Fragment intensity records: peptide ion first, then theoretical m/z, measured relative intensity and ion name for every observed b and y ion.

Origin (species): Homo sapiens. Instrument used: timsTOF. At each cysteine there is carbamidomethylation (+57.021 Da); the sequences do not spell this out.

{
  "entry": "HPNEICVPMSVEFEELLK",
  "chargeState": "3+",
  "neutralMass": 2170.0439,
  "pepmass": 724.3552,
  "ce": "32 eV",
  "masses": [1006.5455, 547.2924, 661.3391, 583.2601, 425.6974, 751.3192, 907.4771, 474.2238, 956.4344, 778.4345, 591.2885, 235.1190, 1093.5775, 1165.5128, 631.3661, 260.1969, 1224.6180, 850.3876, 612.8127],
  "heights": [1.000, 0.812, 0.760, 0.697, 0.554, 0.486, 0.428, 0.406, 0.394, 0.377, 0.274, 0.263, 0.229, 0.229, 0.223, 0.211, 0.103, 0.057, 0.051],
  "annotation": ["y8", "y9++", "y11++", "b10++", "b7++", "b6", "y7", "b8++", "b16++", "y6", "b5", "b2", "y9", "b10", "y5", "y2", "y10", "b7", "y10++"]
}

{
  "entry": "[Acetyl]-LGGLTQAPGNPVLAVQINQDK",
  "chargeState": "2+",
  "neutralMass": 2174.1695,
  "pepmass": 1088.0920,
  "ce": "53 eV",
  "masses": [745.3839, 504.2412, 1224.6947, 1395.7590, 1028.5735, 1147.6106, 837.4465, 844.4523, 617.3253, 390.1983, 1492.8118, 915.4894],
  "heights": [1.000, 0.900, 0.883, 0.725, 0.550, 0.483, 0.442, 0.433, 0.400, 0.283, 0.225, 0.100],
  "annotation": ["y6", "y4", "y11", "y13", "y9", "b12", "b9", "y7", "y5", "y3", "y14", "y8"]
}

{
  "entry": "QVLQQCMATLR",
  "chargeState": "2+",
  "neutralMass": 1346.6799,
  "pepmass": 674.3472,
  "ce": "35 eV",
  "masses": [460.2878, 389.2507, 341.2183, 591.3283, 1007.4761, 469.2769, 879.4175, 1120.5602, 751.3589],
  "heights": [1.000, 0.900, 0.800, 0.625, 0.513, 0.413, 0.400, 0.262, 0.112],
  "annotation": ["y4", "y3", "b3", "y5", "y8", "b4", "y7", "y9", "y6"]
}

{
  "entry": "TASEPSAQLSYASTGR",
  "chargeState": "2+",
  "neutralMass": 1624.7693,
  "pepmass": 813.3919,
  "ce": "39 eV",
  "masses": [654.3206, 573.2515, 333.1881, 420.2201, 885.4312, 854.4366, 982.4952, 1237.6172, 389.1667, 741.3526, 772.3472, 1053.5323, 972.4633, 1140.5643, 644.2886],
  "heights": [1.000, 0.608, 0.516, 0.497, 0.490, 0.484, 0.451, 0.431, 0.425, 0.418, 0.366, 0.346, 0.248, 0.242, 0.144],
  "annotation": ["y6", "b6", "y3", "y4", "b9", "y8", "y9", "y12", "b4", "y7", "b8", "y10", "b10", "y11", "b7"]
}

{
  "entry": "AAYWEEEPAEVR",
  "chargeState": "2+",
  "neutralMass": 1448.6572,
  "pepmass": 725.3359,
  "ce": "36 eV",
  "masses": [306.1448, 571.3198, 958.4476, 474.2671, 829.4050, 621.2667, 1144.5270, 492.2242, 700.3624, 750.3093, 879.3519, 1307.5902],
  "heights": [1.000, 0.913, 0.582, 0.558, 0.442, 0.395, 0.384, 0.343, 0.331, 0.285, 0.122, 0.064],
  "annotation": ["b3", "y5", "y8", "y4", "y7", "b5", "y9", "b4", "y6", "b6", "b7", "y10"]
}

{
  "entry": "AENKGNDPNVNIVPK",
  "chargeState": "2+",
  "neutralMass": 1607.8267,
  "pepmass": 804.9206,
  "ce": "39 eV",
  "masses": [729.3162, 500.2463, 940.4119, 880.5251, 1365.6757, 1153.5232, 1166.6165, 1039.4803],
  "heights": [1.000, 0.892, 0.832, 0.795, 0.663, 0.626, 0.494, 0.398],
  "annotation": ["b7", "b5", "b9", "y8", "b13", "b11", "y11", "b10"]
}

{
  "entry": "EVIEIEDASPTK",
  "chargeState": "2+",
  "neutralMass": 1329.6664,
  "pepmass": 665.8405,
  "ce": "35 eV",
  "masses": [747.3519, 229.1183, 713.3716, 860.4360, 345.2133, 989.4786, 432.2453, 618.3093],
  "heights": [1.000, 0.748, 0.664, 0.655, 0.613, 0.529, 0.437, 0.412],
  "annotation": ["y7", "b2", "b6", "y8", "y3", "y9", "y4", "y6"]
}

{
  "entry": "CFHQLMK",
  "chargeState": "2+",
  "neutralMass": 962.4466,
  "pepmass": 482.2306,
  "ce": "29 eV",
  "masses": [686.3079, 573.2238, 656.3549, 803.4233, 445.1653, 817.3484, 391.2374, 519.2960, 308.1064],
  "heights": [1.000, 0.447, 0.362, 0.333, 0.266, 0.220, 0.209, 0.163, 0.078],
  "annotation": ["b5", "b4", "y5", "y6", "b3", "b6", "y3", "y4", "b2"]
}

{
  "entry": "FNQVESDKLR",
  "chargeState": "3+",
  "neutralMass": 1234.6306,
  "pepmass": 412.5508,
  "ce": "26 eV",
  "masses": [747.3995, 416.2980, 288.2030, 487.7669, 618.3569, 846.4680, 544.7884, 374.2034, 531.3250, 974.5266, 489.2456],
  "heights": [1.000, 0.830, 0.769, 0.631, 0.567, 0.555, 0.482, 0.320, 0.215, 0.206, 0.178],
  "annotation": ["y6", "y3", "y2", "y8++", "y5", "y7", "y9++", "y6++", "y4", "y8", "b4"]
}

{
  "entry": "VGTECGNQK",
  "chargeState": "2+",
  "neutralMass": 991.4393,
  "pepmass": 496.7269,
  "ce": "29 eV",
  "masses": [606.2664, 735.3090, 446.2358, 893.3782, 836.3567],
  "heights": [1.000, 0.778, 0.629, 0.509, 0.435],
  "annotation": ["y5", "y6", "y4", "y8", "y7"]
}

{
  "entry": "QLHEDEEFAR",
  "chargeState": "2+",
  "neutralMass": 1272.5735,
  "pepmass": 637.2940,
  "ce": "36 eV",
  "masses": [895.3792, 393.2245, 522.2671, 766.3366, 651.3097, 242.1499, 379.2088, 508.2514, 1032.4381],
  "heights": [1.000, 0.737, 0.731, 0.667, 0.556, 0.392, 0.392, 0.380, 0.263],
  "annotation": ["y7", "y3", "y4", "y6", "y5", "b2", "b3", "b4", "y8"]
}

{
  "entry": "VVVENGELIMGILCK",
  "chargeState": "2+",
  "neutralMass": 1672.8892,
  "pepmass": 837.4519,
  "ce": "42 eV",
  "masses": [721.3735, 298.2125, 1247.6487, 420.2275, 427.2551, 307.1435, 590.3331, 834.4576, 598.3195, 1133.6057, 947.5417],
  "heights": [1.000, 0.752, 0.703, 0.554, 0.554, 0.504, 0.496, 0.488, 0.471, 0.471, 0.281],
  "annotation": ["y6", "b3", "y11", "y3", "b4", "y2", "y5", "y7", "b6", "y10", "y8"]
}

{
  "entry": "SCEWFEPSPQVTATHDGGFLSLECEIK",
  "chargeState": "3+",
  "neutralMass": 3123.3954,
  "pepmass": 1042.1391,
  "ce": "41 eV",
  "masses": [1143.5571, 1281.6127, 248.0699, 839.3029, 1374.6523, 710.2603],
  "heights": [1.000, 0.786, 0.679, 0.482, 0.375, 0.223],
  "annotation": ["y21++", "y23++", "b2", "b6", "y24++", "b5"]
}

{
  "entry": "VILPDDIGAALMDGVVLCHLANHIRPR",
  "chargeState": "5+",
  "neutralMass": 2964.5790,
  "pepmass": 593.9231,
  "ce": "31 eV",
  "masses": [965.5302, 428.2728, 693.8804, 637.3384, 653.3505, 863.4958, 878.9730, 1036.5538, 766.4345, 743.4146, 944.4933, 823.4560],
  "heights": [1.000, 0.922, 0.811, 0.722, 0.656, 0.633, 0.633, 0.567, 0.556, 0.478, 0.444, 0.222],
  "annotation": ["b10", "y3", "y11++", "y10++", "b6", "y7", "y15++", "y18++", "b7", "y12++", "y16++", "b8"]
}